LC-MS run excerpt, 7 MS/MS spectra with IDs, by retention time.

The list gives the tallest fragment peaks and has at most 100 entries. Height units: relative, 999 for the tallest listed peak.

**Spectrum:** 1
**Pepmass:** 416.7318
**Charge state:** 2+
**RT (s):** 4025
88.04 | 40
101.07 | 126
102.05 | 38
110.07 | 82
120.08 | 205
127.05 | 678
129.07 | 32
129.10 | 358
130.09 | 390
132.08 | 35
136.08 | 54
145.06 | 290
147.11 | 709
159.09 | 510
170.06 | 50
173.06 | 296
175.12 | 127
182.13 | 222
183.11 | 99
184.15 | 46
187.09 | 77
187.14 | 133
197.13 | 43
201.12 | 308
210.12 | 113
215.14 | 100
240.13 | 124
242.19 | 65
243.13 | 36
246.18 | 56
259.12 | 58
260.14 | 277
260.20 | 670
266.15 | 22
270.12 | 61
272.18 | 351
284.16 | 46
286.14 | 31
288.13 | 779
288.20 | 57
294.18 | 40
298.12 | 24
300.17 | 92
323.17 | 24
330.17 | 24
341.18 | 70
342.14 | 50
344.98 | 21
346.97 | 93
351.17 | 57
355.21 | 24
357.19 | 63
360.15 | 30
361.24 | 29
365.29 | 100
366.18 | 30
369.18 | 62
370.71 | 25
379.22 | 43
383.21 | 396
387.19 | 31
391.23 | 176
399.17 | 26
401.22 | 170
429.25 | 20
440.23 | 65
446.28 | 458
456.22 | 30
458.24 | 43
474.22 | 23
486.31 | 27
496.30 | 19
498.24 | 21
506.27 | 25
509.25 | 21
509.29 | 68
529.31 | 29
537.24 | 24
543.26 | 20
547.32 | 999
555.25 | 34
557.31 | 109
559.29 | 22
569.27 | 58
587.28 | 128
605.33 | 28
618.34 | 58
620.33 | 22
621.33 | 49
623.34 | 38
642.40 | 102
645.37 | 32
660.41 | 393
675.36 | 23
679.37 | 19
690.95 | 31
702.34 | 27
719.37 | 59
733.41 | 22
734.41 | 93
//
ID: GDLTWIK, probability 99%
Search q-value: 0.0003
Fragment annotation: {"547.32": "y_4", "147.11": "y_1", "260.20": "y_2", "159.09": "immonium W", "446.28": "y_3", "383.21": "int LTW-18", "660.41": "y_5", "130.09": "y_1-17", "129.10": "y_1-18", "173.06": "b_2", "145.06": "a_2", "401.22": "int LTW", "642.40": "y_5-18", "242.19": "y_2-18", "369.18": "b_4-18", "379.22": "y_6-18^2", "88.04": "immonium D", "555.25": "b_5-18", "286.14": "b_3", "387.19": "b_4", "529.31": "y_4-18", "330.17": "int DLT"}

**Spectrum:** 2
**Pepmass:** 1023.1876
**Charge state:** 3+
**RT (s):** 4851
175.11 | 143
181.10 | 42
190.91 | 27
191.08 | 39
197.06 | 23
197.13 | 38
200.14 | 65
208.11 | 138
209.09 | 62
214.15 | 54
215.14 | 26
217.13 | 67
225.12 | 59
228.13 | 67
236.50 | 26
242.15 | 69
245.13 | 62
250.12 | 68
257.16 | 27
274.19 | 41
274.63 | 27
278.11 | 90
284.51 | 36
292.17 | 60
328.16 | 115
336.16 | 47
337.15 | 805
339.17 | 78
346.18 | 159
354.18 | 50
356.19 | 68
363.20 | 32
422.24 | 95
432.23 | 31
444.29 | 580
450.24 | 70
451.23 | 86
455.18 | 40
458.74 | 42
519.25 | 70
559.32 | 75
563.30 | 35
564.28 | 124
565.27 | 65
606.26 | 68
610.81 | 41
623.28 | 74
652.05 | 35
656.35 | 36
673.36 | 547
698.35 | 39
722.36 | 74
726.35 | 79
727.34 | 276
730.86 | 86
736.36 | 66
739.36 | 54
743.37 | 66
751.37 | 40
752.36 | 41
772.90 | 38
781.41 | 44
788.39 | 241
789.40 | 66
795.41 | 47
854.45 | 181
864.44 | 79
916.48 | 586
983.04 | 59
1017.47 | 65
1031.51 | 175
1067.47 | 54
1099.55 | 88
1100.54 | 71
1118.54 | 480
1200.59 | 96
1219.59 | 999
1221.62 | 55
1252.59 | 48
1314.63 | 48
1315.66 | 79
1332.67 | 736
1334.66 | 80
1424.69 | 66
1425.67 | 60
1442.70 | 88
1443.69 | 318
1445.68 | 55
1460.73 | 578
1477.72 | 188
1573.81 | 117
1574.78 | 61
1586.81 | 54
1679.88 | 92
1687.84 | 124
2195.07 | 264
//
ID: QPQLNYKPFTYNIQLTSDKDNDAVVR, probability 99%
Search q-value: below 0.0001
Fragment annotation: {"1219.59": "y_11", "337.15": "b_3-17", "1332.67": "y_12", "916.48": "y_8", "444.29": "y_4", "1460.73": "y_13", "673.36": "y_6", "1118.54": "y_10", "1443.69": "y_13-17", "727.34": "b_6-17", "788.39": "y_7", "854.45": "b_7-18", "1031.51": "y_9", "346.18": "int PFT", "208.11": "b_2-18", "1687.84": "y_15", "564.28": "b_5-17", "1573.81": "y_14", "328.16": "int PFT-18", "1200.59": "b_10-17", "278.11": "int NY", "1442.70": "y_13-18", "1099.55": "b_9-17", "730.86": "y_13^2", "726.35": "b_6-18", "1315.66": "y_12-17", "559.32": "y_5", "623.28": "int PFTYN", "722.36": "y_13-17^2", "1100.54": "y_10-18", "519.25": "int QLNY", "450.24": "b_4-17", "242.15": "int QL", "250.12": "int NY-28", "356.19": "int QLN", "228.13": "int LN", "217.13": "int PF-28", "736.36": "int PFTYNI", "200.14": "int LN-28", "245.13": "int PF", "209.09": "b_2-17", "214.15": "int QL-28", "739.36": "b_12-17^2", "354.18": "b_3", "336.16": "b_3-18", "795.41": "b_13-18^2", "458.74": "y_8^2", "274.19": "y_2", "197.13": "int LT-18", "563.30": "b_5-18", "257.16": "y_2-17", "215.14": "int LT"}

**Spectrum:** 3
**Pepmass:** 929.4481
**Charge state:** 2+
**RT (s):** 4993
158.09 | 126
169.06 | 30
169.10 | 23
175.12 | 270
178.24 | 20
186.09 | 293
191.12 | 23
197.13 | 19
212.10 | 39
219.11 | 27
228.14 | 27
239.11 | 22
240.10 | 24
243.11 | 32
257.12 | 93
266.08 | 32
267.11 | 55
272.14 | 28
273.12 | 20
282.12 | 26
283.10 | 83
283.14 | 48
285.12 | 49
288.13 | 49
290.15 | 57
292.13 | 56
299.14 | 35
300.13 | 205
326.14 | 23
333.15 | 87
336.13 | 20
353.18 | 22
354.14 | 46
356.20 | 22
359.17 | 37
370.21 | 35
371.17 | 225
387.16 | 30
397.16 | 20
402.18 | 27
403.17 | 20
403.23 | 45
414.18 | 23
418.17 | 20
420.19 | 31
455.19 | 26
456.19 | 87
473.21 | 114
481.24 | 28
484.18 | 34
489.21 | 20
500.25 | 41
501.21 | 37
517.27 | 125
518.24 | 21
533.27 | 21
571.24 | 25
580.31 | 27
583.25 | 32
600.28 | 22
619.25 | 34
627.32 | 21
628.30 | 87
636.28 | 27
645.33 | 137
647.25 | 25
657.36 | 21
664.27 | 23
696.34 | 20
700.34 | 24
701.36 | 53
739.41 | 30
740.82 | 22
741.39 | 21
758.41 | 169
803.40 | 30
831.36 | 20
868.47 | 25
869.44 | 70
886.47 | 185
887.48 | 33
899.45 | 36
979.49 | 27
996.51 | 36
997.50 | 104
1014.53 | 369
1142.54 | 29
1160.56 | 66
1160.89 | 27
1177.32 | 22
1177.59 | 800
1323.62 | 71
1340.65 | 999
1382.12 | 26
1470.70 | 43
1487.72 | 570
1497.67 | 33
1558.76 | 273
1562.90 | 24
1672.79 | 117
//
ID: NANAFYYQQLQNLDR, probability 99%
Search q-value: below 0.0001 | From protein: Hemocyanin/hexamerin middle domain-containing protein (g.40478, A0A1B6FQ89)
Fragment annotation: {"1340.65": "y_10", "1177.59": "y_9", "1487.72": "y_11", "1014.53": "y_8", "186.09": "b_2", "1558.76": "y_12", "175.12": "y_1", "371.17": "b_4", "300.13": "b_3", "886.47": "y_7", "758.41": "y_6", "645.33": "y_5", "517.27": "y_4", "1672.79": "y_13", "997.50": "y_8-17", "257.12": "int QQ", "333.15": "int NAF", "628.30": "y_5-17", "283.10": "b_3-17", "1323.62": "b_11-18", "869.44": "y_7-17", "1160.56": "y_9-17", "290.15": "y_2", "292.13": "int YQ", "354.14": "b_4-17", "403.23": "y_3", "1470.70": "y_11-17", "500.25": "y_4-17", "501.21": "b_5-17", "996.51": "y_8-18", "370.21": "int QQL", "583.25": "int YYQQ", "243.11": "int QN", "420.19": "int YQQ", "169.06": "b_2-17", "272.14": "a_3", "219.11": "int AF", "228.14": "int NL", "455.19": "int YYQ", "282.12": "b_3-18", "868.47": "y_7-18", "664.27": "b_6-17", "191.12": "int AF-28", "533.27": "int YQQL", "741.39": "y_6-17", "518.24": "b_5", "627.32": "y_5-18", "273.12": "y_2-17"}

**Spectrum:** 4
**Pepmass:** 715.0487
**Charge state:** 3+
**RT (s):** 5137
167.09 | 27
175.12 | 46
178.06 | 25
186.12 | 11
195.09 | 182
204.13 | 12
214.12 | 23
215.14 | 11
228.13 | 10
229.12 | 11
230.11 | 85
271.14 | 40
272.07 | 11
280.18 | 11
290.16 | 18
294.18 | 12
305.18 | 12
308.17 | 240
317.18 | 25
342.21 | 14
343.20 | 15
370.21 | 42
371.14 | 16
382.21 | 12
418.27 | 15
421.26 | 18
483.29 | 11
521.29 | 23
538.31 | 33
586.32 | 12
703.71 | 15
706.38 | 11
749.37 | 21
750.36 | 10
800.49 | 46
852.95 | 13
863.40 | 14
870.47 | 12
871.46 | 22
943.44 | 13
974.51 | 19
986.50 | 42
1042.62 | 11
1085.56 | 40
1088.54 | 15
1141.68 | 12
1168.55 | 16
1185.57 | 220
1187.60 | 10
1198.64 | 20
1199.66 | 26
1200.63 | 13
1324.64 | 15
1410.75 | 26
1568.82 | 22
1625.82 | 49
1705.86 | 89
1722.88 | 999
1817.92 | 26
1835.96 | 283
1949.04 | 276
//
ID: GHLLPGVQRPPQNPWGSFR, probability 99%
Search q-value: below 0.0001
Fragment annotation: {"1722.88": "y_15", "1835.96": "y_16", "1949.04": "y_17", "308.17": "b_3", "1185.57": "y_10", "195.09": "b_2", "1705.86": "y_15-17", "1625.82": "y_14", "175.12": "y_1", "538.31": "int PGVQR", "167.09": "a_2", "1817.92": "y_16-18", "1568.82": "y_13", "749.37": "y_6", "290.16": "b_3-18", "421.26": "b_4", "1168.55": "y_10-17", "1324.64": "y_11-17", "1088.54": "y_9", "863.40": "y_7", "852.95": "y_15-18^2", "382.21": "int PGVQ", "280.18": "a_3", "228.13": "int VQ"}

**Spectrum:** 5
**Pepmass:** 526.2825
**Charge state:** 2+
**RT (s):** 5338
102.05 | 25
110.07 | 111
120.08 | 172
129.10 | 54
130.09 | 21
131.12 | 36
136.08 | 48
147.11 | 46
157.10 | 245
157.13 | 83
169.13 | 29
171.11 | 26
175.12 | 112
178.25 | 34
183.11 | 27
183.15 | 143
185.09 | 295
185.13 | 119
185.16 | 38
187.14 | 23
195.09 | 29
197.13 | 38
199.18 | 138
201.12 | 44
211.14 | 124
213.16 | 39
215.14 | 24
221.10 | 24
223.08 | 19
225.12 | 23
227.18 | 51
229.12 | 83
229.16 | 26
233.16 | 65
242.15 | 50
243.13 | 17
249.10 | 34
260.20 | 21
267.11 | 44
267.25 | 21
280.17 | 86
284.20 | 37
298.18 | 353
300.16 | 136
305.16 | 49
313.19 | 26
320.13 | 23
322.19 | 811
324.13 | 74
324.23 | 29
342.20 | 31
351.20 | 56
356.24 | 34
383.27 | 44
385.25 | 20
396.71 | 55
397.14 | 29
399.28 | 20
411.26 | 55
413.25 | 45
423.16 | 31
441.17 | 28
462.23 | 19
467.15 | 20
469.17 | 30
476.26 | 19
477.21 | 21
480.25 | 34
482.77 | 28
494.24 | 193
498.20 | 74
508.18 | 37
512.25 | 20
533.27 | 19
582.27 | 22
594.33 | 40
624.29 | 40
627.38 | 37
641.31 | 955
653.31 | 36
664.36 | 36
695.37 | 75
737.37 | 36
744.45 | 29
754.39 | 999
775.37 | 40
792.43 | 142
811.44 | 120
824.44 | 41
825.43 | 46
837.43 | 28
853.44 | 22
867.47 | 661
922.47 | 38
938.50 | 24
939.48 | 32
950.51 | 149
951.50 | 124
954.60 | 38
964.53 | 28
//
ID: SPLLFGDFR, probability 99%
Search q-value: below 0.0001 | From protein: AAA+ ATPase domain-containing protein (g.7160, A0A1B6F9S8)
Fragment annotation: {"754.39": "y_6", "641.31": "y_5", "322.19": "y_2", "867.47": "y_7", "298.18": "b_3", "185.09": "b_2", "157.10": "a_2", "494.24": "y_4", "120.08": "immonium F", "183.15": "int PL-28", "199.18": "int LL-28", "211.14": "int PL", "175.12": "y_1", "280.17": "b_3-18", "411.26": "b_4", "227.18": "int LL", "305.16": "y_2-17", "383.27": "a_4", "324.23": "int PLL", "964.53": "y_8", "482.77": "y_8^2", "320.13": "int FGD", "477.21": "y_4-17"}

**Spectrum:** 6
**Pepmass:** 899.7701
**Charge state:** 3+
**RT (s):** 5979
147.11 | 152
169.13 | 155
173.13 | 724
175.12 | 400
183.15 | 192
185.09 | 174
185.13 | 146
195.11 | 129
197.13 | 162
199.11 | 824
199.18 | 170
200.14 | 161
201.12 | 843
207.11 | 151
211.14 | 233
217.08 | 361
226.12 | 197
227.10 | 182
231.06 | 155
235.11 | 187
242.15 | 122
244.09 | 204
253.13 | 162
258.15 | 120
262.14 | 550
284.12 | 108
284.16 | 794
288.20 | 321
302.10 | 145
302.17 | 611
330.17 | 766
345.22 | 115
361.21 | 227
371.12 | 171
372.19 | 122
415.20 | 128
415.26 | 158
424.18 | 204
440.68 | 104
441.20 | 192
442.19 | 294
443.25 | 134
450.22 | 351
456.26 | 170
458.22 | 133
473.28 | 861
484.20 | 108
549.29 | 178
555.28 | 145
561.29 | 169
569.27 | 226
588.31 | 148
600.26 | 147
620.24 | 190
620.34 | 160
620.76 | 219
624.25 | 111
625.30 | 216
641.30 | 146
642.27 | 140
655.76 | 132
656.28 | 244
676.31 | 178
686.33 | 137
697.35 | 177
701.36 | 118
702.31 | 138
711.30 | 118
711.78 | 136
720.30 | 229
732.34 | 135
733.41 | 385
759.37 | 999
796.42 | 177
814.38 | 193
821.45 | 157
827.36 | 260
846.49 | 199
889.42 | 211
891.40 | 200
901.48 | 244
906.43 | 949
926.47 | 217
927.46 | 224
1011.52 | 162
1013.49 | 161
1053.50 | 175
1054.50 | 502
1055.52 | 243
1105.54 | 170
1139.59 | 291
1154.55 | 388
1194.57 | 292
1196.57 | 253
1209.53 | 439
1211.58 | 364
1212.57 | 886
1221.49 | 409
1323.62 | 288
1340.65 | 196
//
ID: SITMPAGSEIGSNLQGTFFGNDQGIR, probability 90%
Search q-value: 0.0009
Fragment annotation: {"759.37": "y_7", "906.43": "y_8", "473.28": "y_4", "201.12": "b_2", "284.16": "b_3-18", "330.17": "int SEI", "173.13": "a_2", "302.17": "b_3", "175.12": "y_1", "1154.55": "y_10", "1211.58": "y_11", "288.20": "y_2", "442.19": "int PAGSE", "569.27": "y_10-17^2", "889.42": "y_8-17", "226.12": "int PAG", "1340.65": "b_14-18", "1053.50": "y_9", "456.26": "y_4-17", "588.31": "y_5", "555.28": "int PAGSEI", "415.20": "b_4-18", "372.19": "int IGSN", "258.15": "int IGS", "345.22": "y_3"}

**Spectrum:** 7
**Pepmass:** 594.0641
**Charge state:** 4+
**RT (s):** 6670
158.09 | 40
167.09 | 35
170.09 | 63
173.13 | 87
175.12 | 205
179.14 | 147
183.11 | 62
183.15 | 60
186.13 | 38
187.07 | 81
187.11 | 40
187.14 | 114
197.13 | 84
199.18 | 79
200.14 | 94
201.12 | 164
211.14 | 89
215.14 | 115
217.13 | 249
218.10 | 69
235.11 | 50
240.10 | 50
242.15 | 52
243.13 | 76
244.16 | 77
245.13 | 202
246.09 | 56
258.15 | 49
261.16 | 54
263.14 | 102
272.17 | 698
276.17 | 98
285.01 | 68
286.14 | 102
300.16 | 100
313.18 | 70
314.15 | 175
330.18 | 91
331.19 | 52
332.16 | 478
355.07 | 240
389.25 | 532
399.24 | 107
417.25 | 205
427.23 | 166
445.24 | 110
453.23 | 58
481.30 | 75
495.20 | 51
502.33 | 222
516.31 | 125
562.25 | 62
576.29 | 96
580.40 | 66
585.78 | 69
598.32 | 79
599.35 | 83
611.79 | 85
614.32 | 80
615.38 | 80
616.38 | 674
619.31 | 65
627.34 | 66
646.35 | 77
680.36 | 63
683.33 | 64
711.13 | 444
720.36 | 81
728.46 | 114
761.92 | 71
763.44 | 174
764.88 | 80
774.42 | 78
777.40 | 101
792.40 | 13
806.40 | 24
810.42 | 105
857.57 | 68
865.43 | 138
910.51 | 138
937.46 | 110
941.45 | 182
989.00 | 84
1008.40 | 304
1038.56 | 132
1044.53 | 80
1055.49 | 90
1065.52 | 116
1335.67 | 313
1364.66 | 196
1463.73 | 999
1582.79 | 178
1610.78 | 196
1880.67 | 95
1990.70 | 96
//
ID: VGELTLGDHHYLQFFNILTR, probability 99%
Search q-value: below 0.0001 | From protein: Piwi domain-containing protein (g.29733, A0A1B6F8K3)
Fragment annotation: {"1463.73": "b_13", "616.38": "y_5", "389.25": "y_3", "1335.67": "b_12", "502.33": "y_4", "175.12": "y_1", "1610.78": "b_14", "763.44": "y_6", "910.51": "y_7", "1038.56": "y_8", "286.14": "b_3", "300.16": "int GEL", "276.17": "y_2", "611.79": "b_11^2", "599.35": "y_5-17", "258.15": "a_3", "158.09": "y_1-17", "186.13": "y_3-18^2"}

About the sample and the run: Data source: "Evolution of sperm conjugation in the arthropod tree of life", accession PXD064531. Experimental condition: organism: Cuerna striata; material: spermatostyles (pooled from several males); extract: SDS-PAGE gel slice, in-gel tryptic digest; fraction: gel slice 2. Proteins were subjected to digestion with trypsin. These spectra were measured on Orbitrap Fusion Lumos.